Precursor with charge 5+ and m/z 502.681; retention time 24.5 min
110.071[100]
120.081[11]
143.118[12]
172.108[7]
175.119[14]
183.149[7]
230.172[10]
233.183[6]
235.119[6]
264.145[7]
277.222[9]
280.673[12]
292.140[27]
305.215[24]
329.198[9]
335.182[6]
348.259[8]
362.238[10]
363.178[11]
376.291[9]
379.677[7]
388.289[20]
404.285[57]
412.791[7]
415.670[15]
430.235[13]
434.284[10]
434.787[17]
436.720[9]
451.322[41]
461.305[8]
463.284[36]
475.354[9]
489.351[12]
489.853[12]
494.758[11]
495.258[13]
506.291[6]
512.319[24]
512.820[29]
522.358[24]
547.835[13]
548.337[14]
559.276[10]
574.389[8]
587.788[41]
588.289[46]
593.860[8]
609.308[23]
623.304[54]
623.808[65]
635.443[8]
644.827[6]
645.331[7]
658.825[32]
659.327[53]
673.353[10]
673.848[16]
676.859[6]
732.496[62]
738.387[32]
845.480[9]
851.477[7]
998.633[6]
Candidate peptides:
1. (tmtpro)-ARPDDEEGAAVAPGHPLAK(tmtpro) | very strong, 99%
Formula: C97[13C]14H179N27[15N]4O34
Calculated monoisotopic mass: 2508.3582 Da
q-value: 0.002
Species: Homo sapiens
Observed mass: 2508.369 Da
Fragment annotation: 110.071 immonium H; 623.808 b9++ M+1; 732.496 y4; 623.304 b9++; 588.289 b8++ M+1; 451.322 y1; 587.788 b8++; 658.825 b10++; 512.820 y7++ M+1; 292.140 internal PGH; 305.215 cleaved tag; 512.319 y7++; 522.358 y2; 548.337 y8++ M+1; 495.258 b6++ M+1; 430.235 b5++; 547.835 y8++; 494.758 b6++; 363.178 internal APGH; 559.276 b7++; 635.443 y3; 348.259 a1

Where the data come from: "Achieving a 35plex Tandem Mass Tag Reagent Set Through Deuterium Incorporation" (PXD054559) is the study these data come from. Sample origin: Homo sapiens. The sample: material: cells. Enzyme used for proteolysis: trypsin. Fragmentation: HCD.